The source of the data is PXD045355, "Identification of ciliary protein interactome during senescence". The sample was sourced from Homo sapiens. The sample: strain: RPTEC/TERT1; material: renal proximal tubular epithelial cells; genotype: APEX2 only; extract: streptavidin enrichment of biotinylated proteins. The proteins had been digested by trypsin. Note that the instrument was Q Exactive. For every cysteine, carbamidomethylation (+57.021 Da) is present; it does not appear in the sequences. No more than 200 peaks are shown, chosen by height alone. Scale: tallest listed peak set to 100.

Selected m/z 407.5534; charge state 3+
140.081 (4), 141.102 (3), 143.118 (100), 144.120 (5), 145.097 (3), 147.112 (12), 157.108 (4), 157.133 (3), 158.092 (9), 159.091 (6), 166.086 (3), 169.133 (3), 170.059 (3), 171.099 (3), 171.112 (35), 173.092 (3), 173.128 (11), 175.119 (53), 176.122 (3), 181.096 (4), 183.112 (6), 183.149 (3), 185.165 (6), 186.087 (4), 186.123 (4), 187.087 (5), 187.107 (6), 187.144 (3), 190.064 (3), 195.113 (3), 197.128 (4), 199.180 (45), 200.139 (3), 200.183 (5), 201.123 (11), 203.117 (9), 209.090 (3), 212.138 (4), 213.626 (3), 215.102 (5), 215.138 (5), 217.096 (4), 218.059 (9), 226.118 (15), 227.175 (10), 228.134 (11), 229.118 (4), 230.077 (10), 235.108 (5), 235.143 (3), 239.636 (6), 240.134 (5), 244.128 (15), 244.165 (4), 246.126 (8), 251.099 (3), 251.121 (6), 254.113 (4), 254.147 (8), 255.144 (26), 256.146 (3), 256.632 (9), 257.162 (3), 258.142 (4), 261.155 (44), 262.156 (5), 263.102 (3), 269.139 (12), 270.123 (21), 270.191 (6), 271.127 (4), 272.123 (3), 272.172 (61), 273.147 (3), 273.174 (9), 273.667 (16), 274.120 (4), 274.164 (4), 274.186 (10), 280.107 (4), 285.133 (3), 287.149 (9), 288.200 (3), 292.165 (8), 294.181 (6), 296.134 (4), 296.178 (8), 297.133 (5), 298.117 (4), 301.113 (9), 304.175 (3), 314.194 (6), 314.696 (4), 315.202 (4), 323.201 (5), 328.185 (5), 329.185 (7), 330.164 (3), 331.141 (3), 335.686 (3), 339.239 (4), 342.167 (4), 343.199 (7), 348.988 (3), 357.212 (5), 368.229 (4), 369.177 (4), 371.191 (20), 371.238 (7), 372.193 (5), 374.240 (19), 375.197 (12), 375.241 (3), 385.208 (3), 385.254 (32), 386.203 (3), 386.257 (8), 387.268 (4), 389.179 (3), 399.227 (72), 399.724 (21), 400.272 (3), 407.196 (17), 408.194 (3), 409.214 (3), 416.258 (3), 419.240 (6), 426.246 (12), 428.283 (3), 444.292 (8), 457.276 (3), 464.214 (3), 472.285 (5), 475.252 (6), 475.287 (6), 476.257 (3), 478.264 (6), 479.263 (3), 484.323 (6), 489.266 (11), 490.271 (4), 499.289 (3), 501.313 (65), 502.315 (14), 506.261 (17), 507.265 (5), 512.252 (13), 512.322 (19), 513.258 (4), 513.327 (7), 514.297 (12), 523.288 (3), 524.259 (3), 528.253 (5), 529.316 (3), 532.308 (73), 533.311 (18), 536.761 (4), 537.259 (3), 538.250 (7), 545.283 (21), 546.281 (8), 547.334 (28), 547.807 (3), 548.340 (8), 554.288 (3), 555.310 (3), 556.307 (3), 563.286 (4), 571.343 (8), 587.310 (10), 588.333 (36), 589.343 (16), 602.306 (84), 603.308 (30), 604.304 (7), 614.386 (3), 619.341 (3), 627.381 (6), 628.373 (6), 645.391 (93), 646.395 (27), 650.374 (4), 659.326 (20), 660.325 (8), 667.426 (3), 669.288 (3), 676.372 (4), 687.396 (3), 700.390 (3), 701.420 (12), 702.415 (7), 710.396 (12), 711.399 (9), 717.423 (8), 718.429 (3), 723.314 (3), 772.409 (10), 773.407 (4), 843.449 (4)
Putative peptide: YKDVIGCLPR (99%)
Molecular formula: C54H89N15O15S
Theoretical neutral mass: 1219.6383 Da
Intensity explained: 21%
Bond coverage: 7 of 9
Protein match: Arf-GAP with Rho-GAP domain, ANK repeat and PH domain-containing protein 3 (ARAP3, Q8WWN8)
Protein positions: 1016-1025
Measured neutral mass: 1219.638 Da
Peak annotations:
mz,ion
157.108,y1-H2O
158.092,y1-NH3
175.119,y1
176.122,y1 isotope
255.144,y2-NH3
256.146,y2-NH3 isotope
272.172,y2
273.147,y4++
273.174,y2 isotope
292.165,b2
328.185,int. DVI
331.141,int. IGC
343.199,int. KDV
368.229,y3-NH3
385.208,int. DVIG
385.254,y3
386.257,y3 isotope
389.179,b3-H2O
478.264,a4
479.263,a4 isotope
506.261,b4
507.265,b4 isotope
528.253,y4-NH3
545.283,y4
602.306,y5
603.308,y5 isotope
619.341,b5
676.372,b6